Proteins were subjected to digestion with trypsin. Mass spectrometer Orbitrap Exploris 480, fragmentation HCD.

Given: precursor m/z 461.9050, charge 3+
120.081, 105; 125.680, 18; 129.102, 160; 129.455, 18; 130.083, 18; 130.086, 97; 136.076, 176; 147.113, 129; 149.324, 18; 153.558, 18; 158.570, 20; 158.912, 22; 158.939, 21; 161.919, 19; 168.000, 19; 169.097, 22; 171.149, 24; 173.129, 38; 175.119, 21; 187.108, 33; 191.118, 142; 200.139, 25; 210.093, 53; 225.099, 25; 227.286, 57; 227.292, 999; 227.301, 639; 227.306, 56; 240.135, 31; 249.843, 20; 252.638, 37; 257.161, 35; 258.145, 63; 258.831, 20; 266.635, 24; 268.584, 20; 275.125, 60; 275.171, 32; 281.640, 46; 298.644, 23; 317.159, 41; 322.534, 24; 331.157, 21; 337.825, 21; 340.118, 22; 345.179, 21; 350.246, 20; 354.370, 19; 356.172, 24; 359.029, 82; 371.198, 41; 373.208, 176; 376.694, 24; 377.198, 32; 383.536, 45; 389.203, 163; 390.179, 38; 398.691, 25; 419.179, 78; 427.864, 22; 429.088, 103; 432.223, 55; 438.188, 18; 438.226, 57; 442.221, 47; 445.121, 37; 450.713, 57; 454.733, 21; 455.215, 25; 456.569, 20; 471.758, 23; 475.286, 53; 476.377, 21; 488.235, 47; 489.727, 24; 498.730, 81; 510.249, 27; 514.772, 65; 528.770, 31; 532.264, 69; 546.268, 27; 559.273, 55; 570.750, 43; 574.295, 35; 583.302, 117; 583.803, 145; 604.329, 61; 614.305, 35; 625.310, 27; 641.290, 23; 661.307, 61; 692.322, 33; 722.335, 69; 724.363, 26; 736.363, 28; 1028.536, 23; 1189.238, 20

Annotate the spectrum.
y1 +K 147.113; y2 +Q 275.171; y4 +SI 475.286; y5 +E 604.329; y6++ +H 371.198; y9 +SSL 1028.536; y9++ 514.772; y10++ +H 583.302; y10+++ 389.203; y11+++ +F 438.226; b3 +AFH 356.172; b8++ 455.215; b9++ +S 498.730; y1-H2O 129.102; y1-NH3 130.086; y2-H2O 257.161; y2-NH3 258.145; y6-NH3 724.363; y10-H2O++ 574.295; b6-H2O 625.310; b9-H2O++ 489.727; b10-H2O++ 546.268; a2 191.118; Imm-F 120.081; y10++ M+1 583.803

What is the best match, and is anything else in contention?
AFHSSLHESIQK
Posterior probability: 99%